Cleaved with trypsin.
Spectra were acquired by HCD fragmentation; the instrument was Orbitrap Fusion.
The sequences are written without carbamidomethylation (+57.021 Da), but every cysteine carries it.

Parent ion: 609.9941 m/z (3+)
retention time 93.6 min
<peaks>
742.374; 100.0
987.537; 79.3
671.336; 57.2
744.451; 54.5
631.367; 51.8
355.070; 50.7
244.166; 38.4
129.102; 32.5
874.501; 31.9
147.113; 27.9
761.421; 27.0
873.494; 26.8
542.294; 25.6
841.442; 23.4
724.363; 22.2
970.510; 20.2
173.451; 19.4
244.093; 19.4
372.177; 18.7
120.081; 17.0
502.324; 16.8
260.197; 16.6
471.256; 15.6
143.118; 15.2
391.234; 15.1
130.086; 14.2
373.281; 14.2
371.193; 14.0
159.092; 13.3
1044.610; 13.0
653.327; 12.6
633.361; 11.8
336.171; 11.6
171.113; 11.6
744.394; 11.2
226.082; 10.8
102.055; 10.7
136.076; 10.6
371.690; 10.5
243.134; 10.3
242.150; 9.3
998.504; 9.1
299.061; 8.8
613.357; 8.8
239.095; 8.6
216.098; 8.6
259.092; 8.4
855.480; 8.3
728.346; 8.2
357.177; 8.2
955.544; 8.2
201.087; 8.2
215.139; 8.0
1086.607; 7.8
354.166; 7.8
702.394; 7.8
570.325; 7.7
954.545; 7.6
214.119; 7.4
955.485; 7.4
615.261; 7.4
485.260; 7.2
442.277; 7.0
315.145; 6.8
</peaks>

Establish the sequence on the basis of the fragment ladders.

Precursor: m/z 609.9941; charge: 3+; neutral mass: 1826.960 Da.

We read the y series from the C-terminus, starting from water plus a proton (19.018):
y1 147.113: +128.095 = K
y2 260.197: +113.084 = L/I
y3 373.281: +113.084 = L/I
y4 502.324: +129.043 = E
y5 631.367: +129.043 = E
y6 744.451: +113.084 = L/I
y7 873.494: +129.043 = E
y8 987.537: +114.043 = N
y9 1086.607: +99.070 = V
What is left from the last y ion to MH+: 741.36 = an unresolved gap

b series from the N-terminal end, starting value H+ (1.007):
b 471.256: +470.249 = an unresolved gap
b 542.294: +71.038 = A
b 671.336: +129.042 = E
b 742.374: +71.038 = A
b 841.442: +99.068 = V
b 955.485: +114.043 = N

Partial sequence: [470.249 Da]AEAVNELEELLK. Any L could be I.

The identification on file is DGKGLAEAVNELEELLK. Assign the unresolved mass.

470.249: DGKGL, 470.249 by calculation
The peptide's calculated mass is 1826.963 Da.

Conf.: very strong
Explained peaks: [(102.055, "imm(E)"), (129.102, "y(1)-H2O"), (130.086, "y(1)-NH3"), (143.118, "GL-CO internal"), (147.113, "y(1)"), (171.113, "GL internal"), (201.087, "AE internal"), (214.119, "VN internal"), (215.139, "EL-CO internal"), (216.098, "NE-CO internal"), (226.082, "NE-H2O internal"), (242.150, "GLA internal"), (243.134, "EL internal"), (244.093, "NE internal"), (259.092, "EE internal"), (260.197, "y(2)"), (336.171, "b(7)++"), (354.166, "ELE-H2O internal"), (357.177, "NEL internal"), (371.193, "GLAE internal"), (371.690, "b(8)++"), (372.177, "ELE internal"), (373.281, "y(3)"), (471.256, "b(5)"), (485.260, "LEEL internal"), (502.324, "y(4)"), (542.294, "b(6)"), (613.357, "y(5)-H2O"), (631.367, "y(5)"), (653.327, "b(7)-H2O"), (671.336, "b(7)"), (724.363, "b(8)-H2O"), (728.346, "b(14)++"), (742.374, "b(8)"), (744.451, "y(6)"), (841.442, "b(9)"), (855.480, "y(7)-H2O"), (873.494, "y(7)"), (955.485, "b(10)"), (970.510, "y(8)-NH3"), (987.537, "y(8)"), (1086.607, "y(9)")]
Another precursor seems to contribute: WQKEIVGLLQELFPK (3+, m/z 610.02): y(2) 244.166, b(2) 315.145, y(3) 391.234, y(5) 633.361, y(6) 761.421, y(7) 874.501, b(8) 954.545, y(9) 1044.610